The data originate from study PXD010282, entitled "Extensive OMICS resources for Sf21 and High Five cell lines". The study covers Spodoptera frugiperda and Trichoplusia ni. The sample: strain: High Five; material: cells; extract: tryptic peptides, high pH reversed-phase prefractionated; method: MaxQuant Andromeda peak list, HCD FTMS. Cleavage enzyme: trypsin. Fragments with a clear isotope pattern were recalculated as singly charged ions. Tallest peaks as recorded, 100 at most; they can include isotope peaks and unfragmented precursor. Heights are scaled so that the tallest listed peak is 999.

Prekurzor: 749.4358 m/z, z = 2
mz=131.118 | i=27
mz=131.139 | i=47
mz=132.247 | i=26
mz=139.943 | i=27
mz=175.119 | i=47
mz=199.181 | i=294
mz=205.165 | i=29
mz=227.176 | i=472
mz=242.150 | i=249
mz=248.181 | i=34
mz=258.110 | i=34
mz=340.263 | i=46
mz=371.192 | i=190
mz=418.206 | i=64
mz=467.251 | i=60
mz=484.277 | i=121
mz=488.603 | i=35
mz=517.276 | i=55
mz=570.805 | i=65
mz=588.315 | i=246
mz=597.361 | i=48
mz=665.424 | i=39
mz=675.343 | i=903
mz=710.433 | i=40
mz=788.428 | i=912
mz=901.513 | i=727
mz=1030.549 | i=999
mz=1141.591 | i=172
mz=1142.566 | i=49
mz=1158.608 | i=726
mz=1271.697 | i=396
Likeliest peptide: LLLQELLSAVNER
Match confidence: very strong
Modifications: none
Mass error: +0.5 ppm
Explained intensity: 94%
Bond coverage: 10 of 12
Measured neutral mass: 1496.857 Da
Residues the ladder does not order: N11-E12
Fragment assignments:
- 175.119: y(1)
- 199.181: a(2)
- 227.176: b(2)
- 242.150: int(LQ)
- 258.110: int(QE)
- 340.263: b(3)
- 371.192: int(LQE)
- 418.206: y(3)
- 484.277: int(LLQE)
- 517.276: y(4)
- 570.805: y(10)-H2O++
- 588.315: y(5)
- 597.361: b(5)
- 675.343: y(6)
- 788.428: y(7)
- 901.513: y(8)
- 1030.549: y(9)
- 1141.591: y(10)-NH3
- 1158.608: y(10)
- 1271.697: y(11)